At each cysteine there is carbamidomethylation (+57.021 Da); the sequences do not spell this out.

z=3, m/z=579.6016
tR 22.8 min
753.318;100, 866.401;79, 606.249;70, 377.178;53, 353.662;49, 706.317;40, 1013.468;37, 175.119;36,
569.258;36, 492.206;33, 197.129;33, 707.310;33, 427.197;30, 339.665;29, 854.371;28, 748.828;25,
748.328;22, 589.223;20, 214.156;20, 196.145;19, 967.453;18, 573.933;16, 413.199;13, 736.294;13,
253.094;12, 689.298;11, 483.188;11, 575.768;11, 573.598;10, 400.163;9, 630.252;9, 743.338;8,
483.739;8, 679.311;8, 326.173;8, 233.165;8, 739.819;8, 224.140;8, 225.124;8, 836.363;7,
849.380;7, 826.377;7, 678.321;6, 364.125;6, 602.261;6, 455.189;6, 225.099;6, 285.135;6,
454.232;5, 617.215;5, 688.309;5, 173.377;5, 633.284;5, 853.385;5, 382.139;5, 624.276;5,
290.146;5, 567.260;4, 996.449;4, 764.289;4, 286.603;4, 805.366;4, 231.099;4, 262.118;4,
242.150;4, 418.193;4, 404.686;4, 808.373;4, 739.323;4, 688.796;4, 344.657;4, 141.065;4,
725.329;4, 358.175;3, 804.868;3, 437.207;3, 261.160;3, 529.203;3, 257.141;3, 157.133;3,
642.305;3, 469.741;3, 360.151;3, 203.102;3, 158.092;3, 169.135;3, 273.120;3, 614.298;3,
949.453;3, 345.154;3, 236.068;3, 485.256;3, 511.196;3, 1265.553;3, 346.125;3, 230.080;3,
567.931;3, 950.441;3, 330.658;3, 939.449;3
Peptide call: QLTEDHFLFNDSDR, probability 99%
Mods: none
Calculated monoisotopic mass: 1735.7802 Da
Mass error: +1.6 ppm
Cleavages seen: 12 of 13
Residues whose order the peaks leave open: T3-E4
Matched peaks: {"175.119": "y1", "290.146": "y2", "377.178": "y3", "492.206": "y4", "606.249": "y5", "753.318": "y6", "866.401": "y7", "1013.468": "y8", "575.768": "y9^2", "1265.553": "y10", "633.284": "y10^2", "748.328": "y12^2", "804.868": "y13^2", "242.150": "b2", "158.092": "y1-NH3", "273.120": "y2-NH3", "360.151": "y3-NH3", "589.223": "y5-NH3", "736.294": "y6-NH3", "849.380": "y7-NH3", "996.449": "y8-NH3", "567.260": "y9-NH3^2", "624.276": "y10-H2O^2", "688.796": "y11-H2O^2", "739.323": "y12-H2O^2", "739.819": "y12-NH3^2", "224.140": "b2-H2O", "225.124": "b2-NH3", "326.173": "b3-NH3", "454.232": "b4-H2O", "569.258": "b5-H2O", "706.317": "b6-H2O", "353.662": "b6-H2O^2", "853.385": "b7-H2O", "854.371": "b7-NH3", "427.197": "b7-H2O^2", "967.453": "b8-NH3", "483.739": "b8-H2O^2", "614.298": "b10-H2O^2", "214.156": "a2", "573.598": "precursor-H2O^3", "203.102": "int TE-CO", "225.099": "int DH-CO", "230.080": "int ND", "231.099": "int TE", "233.165": "int FL-CO", "253.094": "int DH", "257.141": "int HF-CO", "261.160": "int FL", "262.118": "int FN", "285.135": "int HF", "346.125": "int TED", "364.125": "int EDH-H2O", "382.139": "int EDH", "400.163": "int DHF", "483.188": "int TEDH", "529.203": "int EDHF", "573.933": "precursor-H2O^3 iso1", "748.828": "y12^2 iso1", "805.366": "y13^2 iso1"}

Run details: Digestion: trypsin. Mass spectrometer LTQ Orbitrap Velos, fragmentation HCD.